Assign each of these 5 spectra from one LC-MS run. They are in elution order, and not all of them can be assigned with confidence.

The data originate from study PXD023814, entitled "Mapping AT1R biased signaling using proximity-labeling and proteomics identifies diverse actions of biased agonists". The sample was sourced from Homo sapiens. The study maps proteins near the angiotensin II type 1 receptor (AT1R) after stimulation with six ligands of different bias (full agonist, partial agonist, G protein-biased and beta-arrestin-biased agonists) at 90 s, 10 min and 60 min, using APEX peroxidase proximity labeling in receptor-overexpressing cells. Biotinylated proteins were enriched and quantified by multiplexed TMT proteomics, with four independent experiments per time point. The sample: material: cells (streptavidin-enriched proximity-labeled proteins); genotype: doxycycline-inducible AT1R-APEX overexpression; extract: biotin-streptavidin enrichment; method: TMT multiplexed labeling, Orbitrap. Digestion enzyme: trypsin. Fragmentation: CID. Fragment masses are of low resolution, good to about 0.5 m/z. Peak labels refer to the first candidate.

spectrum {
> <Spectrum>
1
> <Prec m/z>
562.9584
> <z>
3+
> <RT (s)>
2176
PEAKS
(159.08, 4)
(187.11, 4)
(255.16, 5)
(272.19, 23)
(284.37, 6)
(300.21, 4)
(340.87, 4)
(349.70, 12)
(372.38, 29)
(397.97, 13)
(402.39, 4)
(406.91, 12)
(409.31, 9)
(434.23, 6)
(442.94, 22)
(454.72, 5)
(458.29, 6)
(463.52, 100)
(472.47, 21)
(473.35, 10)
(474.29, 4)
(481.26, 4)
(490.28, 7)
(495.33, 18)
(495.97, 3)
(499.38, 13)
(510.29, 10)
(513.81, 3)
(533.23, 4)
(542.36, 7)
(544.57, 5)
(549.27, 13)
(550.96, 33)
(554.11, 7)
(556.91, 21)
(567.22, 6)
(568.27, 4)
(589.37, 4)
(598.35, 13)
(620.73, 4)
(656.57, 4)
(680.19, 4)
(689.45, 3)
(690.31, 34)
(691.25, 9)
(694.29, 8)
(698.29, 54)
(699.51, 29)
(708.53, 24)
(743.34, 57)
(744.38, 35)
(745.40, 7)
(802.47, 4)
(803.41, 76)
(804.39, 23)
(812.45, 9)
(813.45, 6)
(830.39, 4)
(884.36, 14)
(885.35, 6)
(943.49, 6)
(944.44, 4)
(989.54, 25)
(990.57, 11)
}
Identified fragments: {"y2": 272.19, "y3": 409.31, "y4": 510.29, "y5": 567.22, "y6": 698.29, "y6++": 349.70, "y7": 884.36, "y7++": 442.94, "y8++": 499.38, "b2": 490.28, "b4": 690.31, "b5": 803.41, "b6": 989.54, "b6++": 495.33, "b8++": 589.37, "b10++": 708.53, "y5-H2O": 549.27, "a3": 533.23, "prec-H2O+++": 556.91, "Imm-W": 159.08, "b4 isotope": 691.25, "b5 isotope": 804.39, "y7 isotope": 885.35, "b6 isotope": 990.57}
Possible identities:
1. [TMT6plex]-PYAELWMGTHPR (confident, 99%)
Modifications: a TMT 6/10/11-plex tag on the N-terminus | Chemical formula: C75[13C]4H116N19[15N]O19S

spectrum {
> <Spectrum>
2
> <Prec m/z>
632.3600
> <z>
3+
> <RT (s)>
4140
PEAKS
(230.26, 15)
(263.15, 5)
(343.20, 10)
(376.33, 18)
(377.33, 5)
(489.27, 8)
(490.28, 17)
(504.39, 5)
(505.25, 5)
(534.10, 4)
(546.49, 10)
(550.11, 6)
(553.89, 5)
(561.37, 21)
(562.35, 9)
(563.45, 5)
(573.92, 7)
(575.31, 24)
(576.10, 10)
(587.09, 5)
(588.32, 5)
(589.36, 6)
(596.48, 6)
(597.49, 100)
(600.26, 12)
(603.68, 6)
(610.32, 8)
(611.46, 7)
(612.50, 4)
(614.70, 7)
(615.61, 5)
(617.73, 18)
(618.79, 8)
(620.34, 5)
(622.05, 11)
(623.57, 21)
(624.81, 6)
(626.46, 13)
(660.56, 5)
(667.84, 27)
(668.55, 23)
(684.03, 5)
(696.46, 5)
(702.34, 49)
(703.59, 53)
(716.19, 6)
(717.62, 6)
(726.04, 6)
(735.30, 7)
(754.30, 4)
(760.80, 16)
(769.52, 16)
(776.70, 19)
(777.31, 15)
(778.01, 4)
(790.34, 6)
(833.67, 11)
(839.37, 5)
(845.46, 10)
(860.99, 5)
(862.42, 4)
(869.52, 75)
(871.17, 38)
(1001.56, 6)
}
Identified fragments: {"y1": 376.33, "y3": 561.37, "y9++": 597.49, "y12++": 776.70, "b1": 343.20, "b4": 702.34, "b10++": 667.84, "b12++": 760.80, "y7-H2O++": 489.27, "y2 or b2": 490.28, "y11++ or b11++": 703.59, "prec-H2O+++": 626.46, "y1 isotope": 377.33, "y3 isotope": 562.35}
Possible identities:
1. [TMT6plex]-LFPDTPLALDANK[TMT6plex] with a sodium ion in place of a proton (+21.982 Da) (unlocalised) (fairly confident, 90%)

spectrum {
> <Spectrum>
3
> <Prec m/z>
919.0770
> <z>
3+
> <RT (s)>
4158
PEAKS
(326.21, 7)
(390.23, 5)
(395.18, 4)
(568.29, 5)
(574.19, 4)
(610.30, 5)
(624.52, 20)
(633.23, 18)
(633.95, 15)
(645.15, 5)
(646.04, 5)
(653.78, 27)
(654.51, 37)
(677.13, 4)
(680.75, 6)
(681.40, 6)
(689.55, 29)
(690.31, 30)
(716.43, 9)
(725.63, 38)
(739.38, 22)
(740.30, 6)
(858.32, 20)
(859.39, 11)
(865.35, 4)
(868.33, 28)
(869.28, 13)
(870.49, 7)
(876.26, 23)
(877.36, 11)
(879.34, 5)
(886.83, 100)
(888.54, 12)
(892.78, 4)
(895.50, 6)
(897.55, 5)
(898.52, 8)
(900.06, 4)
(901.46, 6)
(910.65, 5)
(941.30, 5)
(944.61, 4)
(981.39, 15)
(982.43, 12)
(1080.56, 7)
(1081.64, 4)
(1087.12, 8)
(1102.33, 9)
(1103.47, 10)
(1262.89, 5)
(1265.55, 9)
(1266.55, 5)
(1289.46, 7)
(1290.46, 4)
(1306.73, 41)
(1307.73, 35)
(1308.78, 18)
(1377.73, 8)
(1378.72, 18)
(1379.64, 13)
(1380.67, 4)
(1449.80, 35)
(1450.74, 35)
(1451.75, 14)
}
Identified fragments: {"y3": 395.18, "y5": 624.52, "y6": 739.38, "y7": 868.33, "y8": 981.39, "y9": 1080.56, "y11": 1306.73, "y11++": 653.78, "y12": 1377.73, "y12++": 689.55, "b5": 876.26, "b7": 1102.33, "b8": 1265.55, "b9": 1378.72, "b10": 1449.80, "b10++": 725.63, "b14++": 944.61, "b19++": 1262.89, "b5-H2O": 858.32, "b10-H2O++": 716.43, "b14-H3PO4++": 895.50, "a3": 690.31, "prec-H3PO4+++": 886.83, "y6 isotope": 740.30, "b5-H2O isotope": 859.39, "y7 isotope": 869.28, "b5 isotope": 877.36, "y9 isotope": 1081.64, "b8 isotope": 1266.55, "y11 isotope": 1307.73, "b9 isotope": 1379.64, "b10 isotope": 1450.74}
Possible identities:
1. [TMT6plex]-T[Phospho]FC[Carbamidomethyl]GTPEYLAPEVLEDNDYGR (tentative, 60%)
2. [TMT6plex]-TFC[Carbamidomethyl]GT[Phospho]PEYLAPEVLEDNDYGR (doubtful, 35%)
The doubt is over which residue is modified.

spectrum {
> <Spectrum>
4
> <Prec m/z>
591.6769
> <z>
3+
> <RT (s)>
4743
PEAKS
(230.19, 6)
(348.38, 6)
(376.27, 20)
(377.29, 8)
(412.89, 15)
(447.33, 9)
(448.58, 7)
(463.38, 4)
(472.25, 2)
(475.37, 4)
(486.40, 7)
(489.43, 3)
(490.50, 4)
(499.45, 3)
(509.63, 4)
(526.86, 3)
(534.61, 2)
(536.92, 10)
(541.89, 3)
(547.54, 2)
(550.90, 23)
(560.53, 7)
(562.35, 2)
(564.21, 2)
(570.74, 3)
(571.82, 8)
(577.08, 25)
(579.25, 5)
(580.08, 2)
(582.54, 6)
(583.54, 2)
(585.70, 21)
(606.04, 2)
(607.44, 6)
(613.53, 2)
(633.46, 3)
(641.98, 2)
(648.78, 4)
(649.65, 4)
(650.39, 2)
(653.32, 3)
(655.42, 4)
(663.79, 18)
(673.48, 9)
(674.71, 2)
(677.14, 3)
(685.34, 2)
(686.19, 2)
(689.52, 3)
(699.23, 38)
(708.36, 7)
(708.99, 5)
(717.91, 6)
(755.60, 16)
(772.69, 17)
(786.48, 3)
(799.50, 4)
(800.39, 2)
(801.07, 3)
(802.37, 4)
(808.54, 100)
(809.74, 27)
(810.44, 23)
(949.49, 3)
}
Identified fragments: {"y1": 376.27, "y2": 447.33, "y4": 673.48, "y5++": 412.89, "y7++": 526.86, "b7": 949.49, "b8++": 550.90, "b10++ or y10++": 663.79, "y11++ or b11++": 699.23, "prec-H2O+++": 585.70}
Possible identities:
1. [TMT6plex]-FAATTVEEILAK[TMT6plex], carrying a sodium ion in place of a proton (+21.982 Da) at an undetermined site (fairly confident, 90%)

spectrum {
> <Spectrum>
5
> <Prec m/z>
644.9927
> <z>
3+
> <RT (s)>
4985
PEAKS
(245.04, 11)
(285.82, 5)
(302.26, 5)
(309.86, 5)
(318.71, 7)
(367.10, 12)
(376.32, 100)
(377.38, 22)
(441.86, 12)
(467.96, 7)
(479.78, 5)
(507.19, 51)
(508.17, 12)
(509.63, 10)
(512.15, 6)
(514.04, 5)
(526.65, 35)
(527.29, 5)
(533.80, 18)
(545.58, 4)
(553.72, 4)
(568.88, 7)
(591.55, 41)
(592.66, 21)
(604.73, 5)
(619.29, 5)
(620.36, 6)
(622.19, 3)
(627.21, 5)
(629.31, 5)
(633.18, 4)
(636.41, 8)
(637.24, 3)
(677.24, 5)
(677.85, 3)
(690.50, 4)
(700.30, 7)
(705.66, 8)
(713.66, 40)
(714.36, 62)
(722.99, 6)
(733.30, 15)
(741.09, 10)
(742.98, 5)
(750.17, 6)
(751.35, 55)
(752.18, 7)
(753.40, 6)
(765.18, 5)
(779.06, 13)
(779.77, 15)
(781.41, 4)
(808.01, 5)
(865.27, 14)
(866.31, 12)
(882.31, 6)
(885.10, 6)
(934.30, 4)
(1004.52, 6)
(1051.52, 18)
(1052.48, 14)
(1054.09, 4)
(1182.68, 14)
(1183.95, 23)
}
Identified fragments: {"y1": 376.32, "y2": 507.19, "y3": 636.41, "y3++": 318.71, "y4": 751.35, "y5": 882.31, "y5++": 441.86, "y9++": 714.36, "b6": 1051.52, "b6++": 526.65, "b7": 1182.68, "b9++": 713.66, "b10++": 779.77, "a3 or b7++": 591.55, "b5 or y5-NH3": 865.27, "y1 isotope": 377.38, "y2 isotope": 508.17, "y3 isotope": 637.24, "y4 isotope": 752.18, "b6 isotope": 1052.48}
Possible identities:
1. [TMT6plex]-LYIMDWMDEMK[TMT6plex] (confident, 99%)
Modifications: a TMT 6/10/11-plex tag on the N-terminus and a TMT 6/10/11-plex tag on K11 | Chemical formula: C82[13C]8H139N15[15N]2O23S3 | Termini: one end was not made by the enzyme